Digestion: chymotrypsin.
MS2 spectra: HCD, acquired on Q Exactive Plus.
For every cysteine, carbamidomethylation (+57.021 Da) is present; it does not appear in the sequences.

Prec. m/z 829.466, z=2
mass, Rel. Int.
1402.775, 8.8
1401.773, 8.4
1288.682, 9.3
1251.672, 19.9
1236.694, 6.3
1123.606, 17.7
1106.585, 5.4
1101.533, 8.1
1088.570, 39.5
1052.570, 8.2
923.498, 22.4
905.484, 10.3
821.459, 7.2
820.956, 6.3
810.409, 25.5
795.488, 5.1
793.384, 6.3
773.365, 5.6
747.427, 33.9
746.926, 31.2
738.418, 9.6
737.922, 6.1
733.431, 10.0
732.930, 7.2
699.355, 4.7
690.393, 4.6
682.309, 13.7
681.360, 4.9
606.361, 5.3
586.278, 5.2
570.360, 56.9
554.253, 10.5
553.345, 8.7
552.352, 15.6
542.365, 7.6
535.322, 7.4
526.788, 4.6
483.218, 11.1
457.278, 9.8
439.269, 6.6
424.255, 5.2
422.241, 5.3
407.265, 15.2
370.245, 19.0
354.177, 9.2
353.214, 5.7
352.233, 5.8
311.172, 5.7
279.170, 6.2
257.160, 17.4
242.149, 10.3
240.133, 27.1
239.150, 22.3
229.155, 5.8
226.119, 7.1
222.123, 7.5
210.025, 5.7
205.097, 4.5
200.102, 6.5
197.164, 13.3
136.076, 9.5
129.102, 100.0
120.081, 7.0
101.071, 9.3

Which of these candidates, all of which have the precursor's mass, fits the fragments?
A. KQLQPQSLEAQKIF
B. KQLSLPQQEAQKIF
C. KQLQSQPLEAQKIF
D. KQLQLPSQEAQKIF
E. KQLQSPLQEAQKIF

B; KQLSLPQQEAQKIF. Compare the matched b and y ions: 14 for A, 16 for B, 14 for C, 14 for D and 14 for E.

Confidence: secure
Annotated peaks: y2 = 279.170 | y3 = 407.265 | y4 = 535.322 | y5 = 606.361 | y9 = 1088.570 | y11 = 1288.682 | y12 = 1401.773 | b2 = 257.160 | b3 = 370.245 | b4 = 457.278 | b5 = 570.360 | b9 = 1052.570 | b9++ = 526.788 | b10 = 1123.606 | b11 = 1251.672 | b13++ = 746.926 | b2-H2O = 239.150 | b2-NH3 = 240.133 | b3-H2O = 352.233 | b3-NH3 = 353.214 | b4-H2O = 439.269 | b5-H2O = 552.352 | b10-NH3 = 1106.585 | b13-H2O++ = 737.922 | b13-NH3++ = 738.418 | a5 = 542.365 | p-NH3++ = 820.956 | AQ internal = 200.102 | PQ internal = 226.119 | QL internal = 242.149 | PQQ internal = 354.177 | PQQE internal = 483.218 | PQQEA internal = 554.253 | immonium Q = 101.071 | immonium F = 120.081 | b13++ isotope = 747.427 | p-NH3++ isotope = 821.459 | y12 isotope = 1402.775